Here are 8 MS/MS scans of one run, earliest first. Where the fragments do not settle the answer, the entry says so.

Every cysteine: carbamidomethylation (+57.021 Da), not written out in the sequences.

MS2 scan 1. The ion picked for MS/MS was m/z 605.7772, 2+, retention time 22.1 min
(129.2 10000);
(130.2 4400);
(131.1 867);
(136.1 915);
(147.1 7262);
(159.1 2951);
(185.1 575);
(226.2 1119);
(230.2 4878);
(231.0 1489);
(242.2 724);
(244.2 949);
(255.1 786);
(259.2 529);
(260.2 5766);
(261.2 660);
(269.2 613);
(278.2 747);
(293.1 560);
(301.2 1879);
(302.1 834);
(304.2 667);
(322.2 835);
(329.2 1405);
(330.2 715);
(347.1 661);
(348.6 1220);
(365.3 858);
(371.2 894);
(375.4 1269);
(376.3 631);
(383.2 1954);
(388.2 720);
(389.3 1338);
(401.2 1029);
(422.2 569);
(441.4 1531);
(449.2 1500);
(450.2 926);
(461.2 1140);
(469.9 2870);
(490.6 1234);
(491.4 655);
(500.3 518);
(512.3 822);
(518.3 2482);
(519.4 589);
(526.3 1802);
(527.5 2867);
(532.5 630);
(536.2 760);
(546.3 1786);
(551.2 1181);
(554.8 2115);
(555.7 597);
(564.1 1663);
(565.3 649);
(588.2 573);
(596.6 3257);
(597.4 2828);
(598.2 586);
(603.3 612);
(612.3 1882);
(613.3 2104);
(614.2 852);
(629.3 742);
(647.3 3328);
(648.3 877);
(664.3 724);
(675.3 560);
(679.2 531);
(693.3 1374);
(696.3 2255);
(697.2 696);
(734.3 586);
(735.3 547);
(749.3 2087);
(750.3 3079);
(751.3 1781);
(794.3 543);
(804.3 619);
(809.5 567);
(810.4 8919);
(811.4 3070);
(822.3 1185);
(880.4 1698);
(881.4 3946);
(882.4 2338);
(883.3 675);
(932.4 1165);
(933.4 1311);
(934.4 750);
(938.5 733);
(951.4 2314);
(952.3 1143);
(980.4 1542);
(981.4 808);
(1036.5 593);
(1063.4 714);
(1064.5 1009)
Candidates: none found
Measured neutral mass: 1209.540 Da

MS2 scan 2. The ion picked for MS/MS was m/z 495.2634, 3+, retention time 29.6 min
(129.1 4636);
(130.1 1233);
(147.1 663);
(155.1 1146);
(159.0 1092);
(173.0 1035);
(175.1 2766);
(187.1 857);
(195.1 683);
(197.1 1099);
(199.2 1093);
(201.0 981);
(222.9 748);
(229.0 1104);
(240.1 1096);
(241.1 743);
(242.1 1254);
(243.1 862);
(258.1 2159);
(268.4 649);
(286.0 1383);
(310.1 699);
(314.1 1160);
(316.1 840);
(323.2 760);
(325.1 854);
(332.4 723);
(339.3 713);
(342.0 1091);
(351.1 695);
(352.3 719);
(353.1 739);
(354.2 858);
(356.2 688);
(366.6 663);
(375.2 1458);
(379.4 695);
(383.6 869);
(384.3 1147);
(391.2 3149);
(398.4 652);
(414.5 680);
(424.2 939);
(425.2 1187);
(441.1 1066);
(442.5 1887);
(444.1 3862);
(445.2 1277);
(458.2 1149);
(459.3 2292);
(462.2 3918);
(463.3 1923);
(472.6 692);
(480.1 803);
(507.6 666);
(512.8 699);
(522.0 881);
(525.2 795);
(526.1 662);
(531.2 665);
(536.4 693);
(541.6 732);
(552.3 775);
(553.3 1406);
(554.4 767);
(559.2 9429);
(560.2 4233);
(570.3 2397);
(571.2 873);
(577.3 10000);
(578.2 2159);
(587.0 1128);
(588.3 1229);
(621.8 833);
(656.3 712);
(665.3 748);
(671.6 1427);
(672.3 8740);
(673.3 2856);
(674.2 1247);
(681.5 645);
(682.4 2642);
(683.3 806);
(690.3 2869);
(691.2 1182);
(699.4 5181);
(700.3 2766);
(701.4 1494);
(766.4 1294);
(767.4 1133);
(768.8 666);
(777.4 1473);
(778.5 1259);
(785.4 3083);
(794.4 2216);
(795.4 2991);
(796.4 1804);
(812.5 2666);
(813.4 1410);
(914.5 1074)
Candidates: not identified
Measured neutral mass: 1482.768 Da

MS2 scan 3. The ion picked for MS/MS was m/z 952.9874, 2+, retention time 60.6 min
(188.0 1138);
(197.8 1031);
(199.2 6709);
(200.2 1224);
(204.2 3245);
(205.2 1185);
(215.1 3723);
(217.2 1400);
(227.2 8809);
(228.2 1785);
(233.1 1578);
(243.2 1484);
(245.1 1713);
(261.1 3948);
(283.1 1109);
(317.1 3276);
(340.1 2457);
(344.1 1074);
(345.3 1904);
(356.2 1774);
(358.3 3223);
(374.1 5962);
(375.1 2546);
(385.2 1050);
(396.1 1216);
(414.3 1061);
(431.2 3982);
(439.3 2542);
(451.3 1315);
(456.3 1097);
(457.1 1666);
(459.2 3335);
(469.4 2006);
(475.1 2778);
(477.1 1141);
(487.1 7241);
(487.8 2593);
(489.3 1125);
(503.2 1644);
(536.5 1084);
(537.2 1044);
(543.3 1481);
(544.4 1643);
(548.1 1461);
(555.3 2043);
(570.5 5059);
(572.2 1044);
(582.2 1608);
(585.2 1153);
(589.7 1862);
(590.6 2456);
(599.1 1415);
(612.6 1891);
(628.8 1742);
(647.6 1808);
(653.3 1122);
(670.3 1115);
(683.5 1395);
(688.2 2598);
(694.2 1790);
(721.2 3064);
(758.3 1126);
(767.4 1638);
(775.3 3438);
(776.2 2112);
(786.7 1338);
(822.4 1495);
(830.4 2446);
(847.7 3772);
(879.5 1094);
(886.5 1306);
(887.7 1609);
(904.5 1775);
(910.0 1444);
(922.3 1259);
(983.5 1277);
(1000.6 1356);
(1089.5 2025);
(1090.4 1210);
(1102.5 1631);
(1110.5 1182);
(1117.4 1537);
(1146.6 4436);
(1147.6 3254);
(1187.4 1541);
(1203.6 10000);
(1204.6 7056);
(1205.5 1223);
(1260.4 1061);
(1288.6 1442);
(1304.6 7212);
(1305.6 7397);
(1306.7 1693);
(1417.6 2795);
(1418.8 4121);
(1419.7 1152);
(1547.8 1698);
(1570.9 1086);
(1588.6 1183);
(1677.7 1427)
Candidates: {"LIMELTGGGQ[Deamidated]ESSGLNLGK": 0.80, "LIMELTGGGQESSGLNLGK as its M+1 isotope": 0.10}
The extra dalton could be deamidation or an isotope peak.
Protein match: Myozenin-1 (MYOZ1, Q9NP98)
Residues: 18-36
Species: Homo sapiens
Measured neutral mass: 1903.960 Da
Peak identities for the leading candidate: 199.2 is a2, 204.2 is y2, 227.2 is b2, 317.1 is y3, 340.1 is b3-H2O, 358.3 is b3, 414.3 is y4-NH3, 431.2 is y4, 459.2 is a4, 487.1 is b4, 544.4 is y5, 572.2 is a5, 582.2 is b5-H2O, 653.3 is y14^2, 670.3 is y7-H2O, 688.2 is y7, 758.3 is b7, 775.3 is y8, 776.2 is y8 M+1, 886.5 is y9-H2O, 904.5 is y9, 983.5 is b10-H2O, 1147.6 is y12, 1204.6 is y13, 1205.5 is y13 M+1, 1288.6 is y14-NH3, 1304.6 is b13, 1305.6 is y14, 1306.7 is y14 M+1, 1418.8 is y15, 1419.7 is y15 M+1, 1547.8 is y16, 1588.6 is b16

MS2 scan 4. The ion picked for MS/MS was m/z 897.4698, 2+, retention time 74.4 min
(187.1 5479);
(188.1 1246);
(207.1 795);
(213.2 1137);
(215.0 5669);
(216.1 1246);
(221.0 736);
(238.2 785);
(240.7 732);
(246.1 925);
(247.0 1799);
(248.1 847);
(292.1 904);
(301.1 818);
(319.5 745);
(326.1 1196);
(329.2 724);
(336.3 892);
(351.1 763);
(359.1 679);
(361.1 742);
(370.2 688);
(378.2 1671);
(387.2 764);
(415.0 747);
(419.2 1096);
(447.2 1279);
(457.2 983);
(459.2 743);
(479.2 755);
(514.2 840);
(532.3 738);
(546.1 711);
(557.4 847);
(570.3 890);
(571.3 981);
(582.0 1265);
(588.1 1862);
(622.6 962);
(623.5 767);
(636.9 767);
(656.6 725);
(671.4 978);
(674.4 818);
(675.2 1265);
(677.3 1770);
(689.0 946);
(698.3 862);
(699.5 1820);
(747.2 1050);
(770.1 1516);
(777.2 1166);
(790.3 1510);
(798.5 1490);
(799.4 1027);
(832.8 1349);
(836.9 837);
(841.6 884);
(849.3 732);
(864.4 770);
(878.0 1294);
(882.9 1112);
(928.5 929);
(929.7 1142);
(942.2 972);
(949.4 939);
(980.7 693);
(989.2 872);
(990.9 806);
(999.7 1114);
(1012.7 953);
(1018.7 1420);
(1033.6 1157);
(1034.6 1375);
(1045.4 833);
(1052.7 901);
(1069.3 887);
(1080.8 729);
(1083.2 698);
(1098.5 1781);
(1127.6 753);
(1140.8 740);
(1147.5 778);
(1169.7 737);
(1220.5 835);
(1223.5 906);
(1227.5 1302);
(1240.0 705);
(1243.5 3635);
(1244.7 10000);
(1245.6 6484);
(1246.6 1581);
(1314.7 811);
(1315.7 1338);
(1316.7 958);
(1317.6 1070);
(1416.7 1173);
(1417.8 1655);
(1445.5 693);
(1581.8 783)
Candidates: {"TIYTAPLDMLQ[Deamidated]VTQAK": 0.95}
Protein match: Nebulin (NEB, P20929)
Residues: 891-906
Species: Homo sapiens
Measured neutral mass: 1792.925 Da
Order taken from the database: T1-I2, D8-L10, T13-K16
Peak identities: 187.1 is a2, 215.0 is b2, 329.2 is y3-NH3, 378.2 is b3, 447.2 is y4, 479.2 is b4, 532.3 is b5-H2O, 546.1 is y5, 675.2 is y6, 790.3 is y14^2, 1034.6 is y9, 1147.5 is y10, 1244.7 is y11, 1245.6 is y11 M+1, 1315.7 is y12, 1316.7 is y12 M+1, 1416.7 is y13

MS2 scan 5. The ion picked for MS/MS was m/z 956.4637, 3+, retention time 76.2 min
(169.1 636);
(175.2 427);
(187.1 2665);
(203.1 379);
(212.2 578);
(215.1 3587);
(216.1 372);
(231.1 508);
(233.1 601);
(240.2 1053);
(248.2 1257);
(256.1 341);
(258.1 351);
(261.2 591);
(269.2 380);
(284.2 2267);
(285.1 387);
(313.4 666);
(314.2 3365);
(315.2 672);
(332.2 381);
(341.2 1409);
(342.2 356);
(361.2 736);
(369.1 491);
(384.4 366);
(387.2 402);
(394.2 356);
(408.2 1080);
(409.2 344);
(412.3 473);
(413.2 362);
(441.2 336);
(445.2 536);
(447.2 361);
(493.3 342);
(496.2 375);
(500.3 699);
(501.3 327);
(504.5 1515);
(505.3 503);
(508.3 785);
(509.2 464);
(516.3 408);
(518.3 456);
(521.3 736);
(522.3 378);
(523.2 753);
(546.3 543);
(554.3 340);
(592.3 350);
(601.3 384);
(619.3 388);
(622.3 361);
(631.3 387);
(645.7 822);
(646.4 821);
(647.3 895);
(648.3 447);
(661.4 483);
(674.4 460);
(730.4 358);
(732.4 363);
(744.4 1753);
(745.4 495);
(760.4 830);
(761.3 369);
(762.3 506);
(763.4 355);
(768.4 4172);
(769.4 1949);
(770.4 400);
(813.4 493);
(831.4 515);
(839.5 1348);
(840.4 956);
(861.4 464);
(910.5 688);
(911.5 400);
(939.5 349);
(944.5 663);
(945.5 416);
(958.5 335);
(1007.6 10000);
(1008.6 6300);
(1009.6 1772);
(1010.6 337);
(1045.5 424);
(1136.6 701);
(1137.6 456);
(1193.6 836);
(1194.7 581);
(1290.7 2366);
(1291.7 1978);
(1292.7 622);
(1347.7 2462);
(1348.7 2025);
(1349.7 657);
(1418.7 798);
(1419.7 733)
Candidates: {"DVVMTDTSLTEEQAGPGEPAAPYFITK": 0.99}
Protein match: Titin (TTN, Q8WZ42)
Residues: 1061-1087
Species: Homo sapiens
Measured neutral mass: 2866.369 Da
Order taken from the database: D1-V2, S8-Q13, P22-Y23, T26-K27
Peak identities: 187.1 is a2, 215.1 is b2, 231.1 is y2-NH3, 248.2 is y2, 314.2 is b3, 361.2 is y3, 445.2 is b4, 504.5 is y9^2, 508.3 is y4, 546.3 is b5, 645.7 is y12^2, 661.4 is b6, 674.4 is y13^2, 744.4 is b7-H2O, 745.4 is b7-H2O M+1, 762.3 is b7, 768.4 is y6, 769.4 is y6 M+1, 831.4 is b8-H2O, 839.5 is y7, 910.5 is y8, 911.5 is y8 M+1, 1007.6 is y9, 1008.6 is y9 M+1, 1045.5 is b10-H2O, 1136.6 is y10, 1137.6 is y10 M+1, 1193.6 is y11, 1194.7 is y11 M+1, 1290.7 is y12, 1291.7 is y12 M+1, 1347.7 is y13, 1348.7 is y13 M+1, 1418.7 is y14, 1419.7 is y14 M+1

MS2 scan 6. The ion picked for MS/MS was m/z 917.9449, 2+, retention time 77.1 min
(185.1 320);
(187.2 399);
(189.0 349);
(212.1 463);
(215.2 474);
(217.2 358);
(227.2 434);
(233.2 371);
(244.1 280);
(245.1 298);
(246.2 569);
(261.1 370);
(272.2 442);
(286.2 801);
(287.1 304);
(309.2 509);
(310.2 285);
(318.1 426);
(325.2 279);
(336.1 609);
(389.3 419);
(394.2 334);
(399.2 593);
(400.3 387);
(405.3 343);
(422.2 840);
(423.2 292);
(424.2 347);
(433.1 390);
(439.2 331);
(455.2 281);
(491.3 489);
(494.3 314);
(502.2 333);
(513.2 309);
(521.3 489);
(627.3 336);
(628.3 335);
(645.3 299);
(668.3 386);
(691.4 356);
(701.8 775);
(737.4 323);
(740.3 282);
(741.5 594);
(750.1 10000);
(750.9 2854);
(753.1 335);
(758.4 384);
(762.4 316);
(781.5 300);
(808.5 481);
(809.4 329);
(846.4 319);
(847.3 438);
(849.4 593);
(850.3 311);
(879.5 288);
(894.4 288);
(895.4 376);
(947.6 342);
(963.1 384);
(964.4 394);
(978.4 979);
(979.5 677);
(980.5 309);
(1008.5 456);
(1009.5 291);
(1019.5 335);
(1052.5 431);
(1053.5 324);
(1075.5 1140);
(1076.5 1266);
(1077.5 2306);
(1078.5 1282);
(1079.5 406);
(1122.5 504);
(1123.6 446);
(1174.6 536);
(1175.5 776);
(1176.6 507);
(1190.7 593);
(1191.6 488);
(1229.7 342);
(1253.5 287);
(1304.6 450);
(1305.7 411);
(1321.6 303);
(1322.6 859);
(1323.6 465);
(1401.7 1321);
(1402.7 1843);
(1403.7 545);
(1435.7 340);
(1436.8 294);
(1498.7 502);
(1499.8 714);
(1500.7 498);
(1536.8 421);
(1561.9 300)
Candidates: {"MGFPPN[Deamidated]IVESAAENMVK": 0.95}
Protein match: Succinate--CoA ligase [ADP-forming] subunit beta, mitochondrial (SUCLA2, Q9P2R7)
Residues: 226-242
Species: Homo sapiens
Measured neutral mass: 1833.875 Da
Order taken from the database: M1-G2, P5-N6, A12-E13, N14-M15, V16-K17
Peak identities: 189.0 is b2, 246.2 is y2, 318.1 is b3-H2O, 336.1 is b3, 405.3 is a4, 433.1 is b4, 491.3 is y4, 502.2 is a5, 627.3 is b6-H2O, 645.3 is b6, 691.4 is y6, 740.3 is b7-H2O, 750.1 is y14^2, 758.4 is b7, 762.4 is y7, 849.4 is y8, 850.3 is y8 M+1, 978.4 is y9, 979.5 is y9 M+1, 1077.5 is y10, 1078.5 is y10 M+1, 1190.7 is y11, 1191.6 is y11 M+1, 1402.7 is y13, 1403.7 is y13 M+1, 1499.8 is y14, 1500.7 is y14 M+1

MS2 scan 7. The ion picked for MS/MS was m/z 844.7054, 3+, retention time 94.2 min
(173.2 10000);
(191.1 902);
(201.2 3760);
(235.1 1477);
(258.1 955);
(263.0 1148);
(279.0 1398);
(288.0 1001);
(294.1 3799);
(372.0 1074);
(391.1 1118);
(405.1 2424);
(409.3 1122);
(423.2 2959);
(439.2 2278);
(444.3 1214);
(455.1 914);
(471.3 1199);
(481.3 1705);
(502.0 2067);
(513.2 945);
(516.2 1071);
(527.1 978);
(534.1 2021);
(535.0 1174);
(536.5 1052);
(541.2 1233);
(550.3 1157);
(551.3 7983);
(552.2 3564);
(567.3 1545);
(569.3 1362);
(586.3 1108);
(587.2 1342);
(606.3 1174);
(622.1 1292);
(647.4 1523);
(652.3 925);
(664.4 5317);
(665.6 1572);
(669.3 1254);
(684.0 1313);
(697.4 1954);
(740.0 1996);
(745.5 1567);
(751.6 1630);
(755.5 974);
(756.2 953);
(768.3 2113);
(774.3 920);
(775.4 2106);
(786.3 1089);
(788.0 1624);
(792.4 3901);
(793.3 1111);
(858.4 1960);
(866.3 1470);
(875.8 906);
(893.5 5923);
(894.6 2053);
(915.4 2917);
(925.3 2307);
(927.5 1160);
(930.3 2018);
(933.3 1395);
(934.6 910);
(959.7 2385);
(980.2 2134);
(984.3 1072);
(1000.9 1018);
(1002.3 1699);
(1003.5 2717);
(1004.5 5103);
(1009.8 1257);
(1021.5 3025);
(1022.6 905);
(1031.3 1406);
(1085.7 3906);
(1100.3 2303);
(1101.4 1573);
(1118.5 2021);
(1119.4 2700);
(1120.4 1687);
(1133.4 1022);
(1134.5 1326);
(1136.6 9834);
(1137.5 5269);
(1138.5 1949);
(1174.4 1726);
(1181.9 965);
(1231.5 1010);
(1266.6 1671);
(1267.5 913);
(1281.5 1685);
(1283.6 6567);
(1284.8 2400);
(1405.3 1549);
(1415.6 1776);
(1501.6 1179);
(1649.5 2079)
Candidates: {"TVEGGSS[Phospho]SVFSMFDQTQIQEFK": 0.40, "TVEGGS[Phospho]SSVFSMFDQTQIQEFK": 0.30, "TVEGGSSS[Phospho]VFSMFDQTQIQEFK": 0.25}
The fragments leave the site open.
Protein match: Myosin regulatory light chain 11 (MYL11, Q96A32)
Residues: 10-31
Species: Homo sapiens
Measured neutral mass: 2531.094 Da
Peak identities for the leading candidate: 173.2 is a2, 201.2 is b2, 294.1 is y2, 423.2 is y3, 444.3 is b5, 513.2 is b6-H2O, 551.3 is y4, 552.2 is y4 M+1, 664.4 is y5, 665.6 is y5 M+1, 751.6 is y12^2, 775.4 is y6-NH3, 786.3 is b9-H3PO4, 792.4 is y6, 793.3 is y6 M+1, 866.3 is b9-H2O, 893.5 is y7, 894.6 is y7 M+1, 933.3 is b10-H3PO4, 1003.5 is y8-H2O, 1004.5 is y8-NH3, 1021.5 is y8, 1022.6 is y8 M+1, 1031.3 is b10, 1118.5 is b11 or y9-H2O, 1136.6 is y9, 1137.5 is y9 M+1, 1231.5 is b12-H2O, 1266.6 is y10-NH3, 1267.5 is y10-NH3 M+1, 1283.6 is y10, 1284.8 is y10 M+1, 1501.6 is y12

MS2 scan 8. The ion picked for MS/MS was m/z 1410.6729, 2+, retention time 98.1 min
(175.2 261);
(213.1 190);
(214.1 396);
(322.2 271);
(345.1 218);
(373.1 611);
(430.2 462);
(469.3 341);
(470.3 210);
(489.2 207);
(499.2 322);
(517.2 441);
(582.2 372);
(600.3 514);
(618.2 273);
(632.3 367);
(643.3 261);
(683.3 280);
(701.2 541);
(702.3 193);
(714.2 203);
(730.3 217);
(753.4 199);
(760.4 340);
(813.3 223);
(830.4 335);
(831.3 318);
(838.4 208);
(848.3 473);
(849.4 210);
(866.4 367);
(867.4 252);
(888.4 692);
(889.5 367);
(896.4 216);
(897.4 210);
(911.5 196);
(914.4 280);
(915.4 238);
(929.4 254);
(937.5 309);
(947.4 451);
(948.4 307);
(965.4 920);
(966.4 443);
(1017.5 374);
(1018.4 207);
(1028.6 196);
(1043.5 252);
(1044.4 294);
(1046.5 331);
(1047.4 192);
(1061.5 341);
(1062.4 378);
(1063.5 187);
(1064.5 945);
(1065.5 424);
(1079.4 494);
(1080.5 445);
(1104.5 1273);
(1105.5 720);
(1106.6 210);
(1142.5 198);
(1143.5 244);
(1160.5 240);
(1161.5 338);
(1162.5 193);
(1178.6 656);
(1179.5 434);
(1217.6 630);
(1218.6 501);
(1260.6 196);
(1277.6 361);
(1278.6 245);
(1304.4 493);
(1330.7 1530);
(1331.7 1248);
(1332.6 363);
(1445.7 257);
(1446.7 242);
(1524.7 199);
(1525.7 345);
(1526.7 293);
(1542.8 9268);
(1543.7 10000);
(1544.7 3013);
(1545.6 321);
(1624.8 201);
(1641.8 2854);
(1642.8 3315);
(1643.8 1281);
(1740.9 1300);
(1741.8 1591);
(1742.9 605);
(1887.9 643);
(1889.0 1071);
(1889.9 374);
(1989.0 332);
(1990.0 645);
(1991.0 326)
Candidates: {"VNPDCGSTTFVVPDLLSEQQYFFR as its M+1 isotope": 0.98}
Protein match: Titin (TTN, Q8WZ42)
Residues: 16888-16911
Species: Homo sapiens
Measured neutral mass: 2819.331 Da (M+1 peak)
Order taken from the database: V1-N2, P3-G6
Peak identities: 175.2 is y1, 214.1 is b2, 322.2 is y2, 469.3 is y3, 632.3 is y4, 643.3 is b6, 730.3 is b7, 760.4 is y5, 813.3 is b8-H2O, 831.3 is b8, 888.4 is y6, 889.5 is y6 M+1, 914.4 is b9-H2O, 1017.5 is y7, 1018.4 is y7 M+1, 1061.5 is b10-H2O, 1062.4 is b10-NH3, 1063.5 is b10-NH3 M+1, 1079.4 is b10, 1104.5 is y8, 1105.5 is y8 M+1, 1160.5 is b11-H2O, 1161.5 is b11-NH3, 1162.5 is b11-NH3 M+1, 1178.6 is b11, 1179.5 is b11 M+1, 1217.6 is y9, 1218.6 is y9 M+1, 1260.6 is b12-NH3, 1277.6 is b12, 1278.6 is b12 M+1, 1330.7 is y10, 1331.7 is y10 M+1, 1445.7 is y11, 1446.7 is y11 M+1, 1524.7 is y12-H2O, 1525.7 is y12-NH3, 1526.7 is y12-NH3 M+1, 1542.8 is y12, 1543.7 is y12 M+1, 1624.8 is y13-NH3, 1641.8 is y13, 1642.8 is y13 M+1, 1740.9 is y14, 1741.8 is y14 M+1, 1887.9 is y15, 1989.0 is y16

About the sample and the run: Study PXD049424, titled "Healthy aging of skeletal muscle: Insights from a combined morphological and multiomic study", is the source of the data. Origin (species): Homo sapiens. Recorded for this sample: material: skeletal muscle biopsy; clinical group: healthy (no neuromuscular disorder); extract: whole tissue protein lysate, tryptic digest. Digestion protease: trypsin. Instrument: Orbitrap Fusion Lumos (fragmentation by HCD). Expect fragment mass errors of up to 0.5 m/z.